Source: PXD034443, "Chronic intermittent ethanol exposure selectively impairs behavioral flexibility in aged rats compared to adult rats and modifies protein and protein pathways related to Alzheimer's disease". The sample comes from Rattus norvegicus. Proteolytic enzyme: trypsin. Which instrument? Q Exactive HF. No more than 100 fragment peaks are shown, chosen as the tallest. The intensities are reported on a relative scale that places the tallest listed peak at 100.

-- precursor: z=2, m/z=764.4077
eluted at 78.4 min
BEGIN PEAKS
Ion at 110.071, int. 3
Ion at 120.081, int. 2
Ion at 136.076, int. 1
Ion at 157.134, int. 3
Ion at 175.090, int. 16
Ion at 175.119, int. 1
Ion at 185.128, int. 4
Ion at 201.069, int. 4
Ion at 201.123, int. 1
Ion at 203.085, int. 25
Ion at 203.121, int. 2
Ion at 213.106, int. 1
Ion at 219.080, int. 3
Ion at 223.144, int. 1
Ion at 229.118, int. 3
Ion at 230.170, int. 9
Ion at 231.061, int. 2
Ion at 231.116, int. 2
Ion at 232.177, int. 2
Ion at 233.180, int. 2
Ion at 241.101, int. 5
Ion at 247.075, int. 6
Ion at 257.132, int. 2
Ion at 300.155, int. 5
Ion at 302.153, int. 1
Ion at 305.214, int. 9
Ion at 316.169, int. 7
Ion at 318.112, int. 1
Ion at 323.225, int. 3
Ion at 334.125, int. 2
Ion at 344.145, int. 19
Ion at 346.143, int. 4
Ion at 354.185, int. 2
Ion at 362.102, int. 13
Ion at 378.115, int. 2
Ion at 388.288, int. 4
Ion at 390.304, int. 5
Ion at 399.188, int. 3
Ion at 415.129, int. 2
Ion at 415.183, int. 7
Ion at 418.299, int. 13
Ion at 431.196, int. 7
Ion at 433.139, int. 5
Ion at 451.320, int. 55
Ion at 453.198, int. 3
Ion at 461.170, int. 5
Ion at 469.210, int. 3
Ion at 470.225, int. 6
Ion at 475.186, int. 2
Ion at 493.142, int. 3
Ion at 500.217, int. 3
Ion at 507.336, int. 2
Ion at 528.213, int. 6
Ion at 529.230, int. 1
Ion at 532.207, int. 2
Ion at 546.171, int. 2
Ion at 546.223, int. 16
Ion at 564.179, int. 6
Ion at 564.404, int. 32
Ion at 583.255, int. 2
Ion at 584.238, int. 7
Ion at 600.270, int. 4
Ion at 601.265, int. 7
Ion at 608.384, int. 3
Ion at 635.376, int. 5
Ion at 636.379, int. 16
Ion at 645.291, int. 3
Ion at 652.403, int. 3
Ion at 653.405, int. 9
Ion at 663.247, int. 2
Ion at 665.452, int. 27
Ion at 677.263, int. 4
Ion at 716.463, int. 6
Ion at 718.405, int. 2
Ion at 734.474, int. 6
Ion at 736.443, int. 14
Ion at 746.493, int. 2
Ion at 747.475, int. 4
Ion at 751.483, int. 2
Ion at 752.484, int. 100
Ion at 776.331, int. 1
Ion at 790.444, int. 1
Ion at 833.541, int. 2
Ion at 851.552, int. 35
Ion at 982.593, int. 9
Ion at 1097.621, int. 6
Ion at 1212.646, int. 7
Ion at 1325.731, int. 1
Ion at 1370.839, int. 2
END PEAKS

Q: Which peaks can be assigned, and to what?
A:
| m/z | ion |
|---|---|
| 451.320 | y1 +K(tmtpro) |
| 564.404 | y2 +L |
| 665.452 | y3 +T |
| 752.484 | y4 +S |
| 851.552 | y5 +V |
| 982.593 | y6 +M |
| 1097.621 | y7 +D |
| 1212.646 | y8 +D |
| 1325.731 | y9 +L |
| 203.085 | b2 +MA |
| 316.169 | b3 +L |
| 431.196 | b4 +D |
| 546.223 | b5 +D |
| 677.263 | b6 +M |
| 776.331 | b7 +V |
| 734.474 | y4-H2O |
| 833.541 | y5-H2O |
| 528.213 | b5-H2O |
| 175.090 | a2 |
| 157.134 | AL-CO internal |
| 185.128 | AL internal |
| 201.123 | LD-CO internal |
| 203.121 | MV-CO internal |
| 219.080 | DM-CO internal |
| 229.118 | LD internal |
| 231.061 | DD internal |
| 231.116 | MV internal |
| 247.075 | DM internal |
| 300.155 | ALD internal |
| 344.145 | LDD internal |
| 346.143 | DMV internal |
| 362.102 | DDM internal |
| 415.183 | ALDD internal |
| 461.170 | DDMV internal |
| 475.186 | LDDM internal |
| 305.214 | whole tag |

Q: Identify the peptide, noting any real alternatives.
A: MALDDMVSTLK(tmtpro)
Estimated probability: 99%
Runners-up: -